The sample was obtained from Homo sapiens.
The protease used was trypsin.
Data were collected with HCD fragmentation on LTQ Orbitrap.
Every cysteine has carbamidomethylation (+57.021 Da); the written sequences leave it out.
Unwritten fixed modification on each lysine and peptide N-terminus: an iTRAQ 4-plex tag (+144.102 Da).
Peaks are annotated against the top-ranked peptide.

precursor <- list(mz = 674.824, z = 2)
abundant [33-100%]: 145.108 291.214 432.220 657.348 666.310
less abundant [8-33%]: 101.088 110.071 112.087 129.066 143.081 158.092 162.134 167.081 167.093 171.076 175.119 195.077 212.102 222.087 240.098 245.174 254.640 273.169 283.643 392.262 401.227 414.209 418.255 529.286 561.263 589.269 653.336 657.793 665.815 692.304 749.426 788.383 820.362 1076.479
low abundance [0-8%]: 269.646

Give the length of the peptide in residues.
Residue count: 9.

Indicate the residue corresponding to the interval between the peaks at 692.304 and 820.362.
The spacing of 128.058 matches glutamine (Q), whose residue mass is 128.059.

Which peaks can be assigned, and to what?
{"y1 +R": 175.12, "y3 +QE": 432.22, "y4 +E": 561.26, "y5 +M": 692.30, "y6 +Q": 820.36, "y8 +QQ": 1076.48, "b1 +Q": 273.17, "b2 +Q": 401.23, "b3 +Q": 529.29, "b4 +Q": 657.35, "b5 +M": 788.38, "y1-17": 158.09, "y3-18": 414.21, "a1": 245.17, "precursor-18^2+": 665.82, "precursor-17^2+": 666.31, "immonium R-17": 112.09, "intact tag": 145.11}

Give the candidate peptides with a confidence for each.
QQQQMEQER
Chance of being right: 99%

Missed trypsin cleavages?
It has none.

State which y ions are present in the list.
y1, y3, y4, y5, y6 and y8.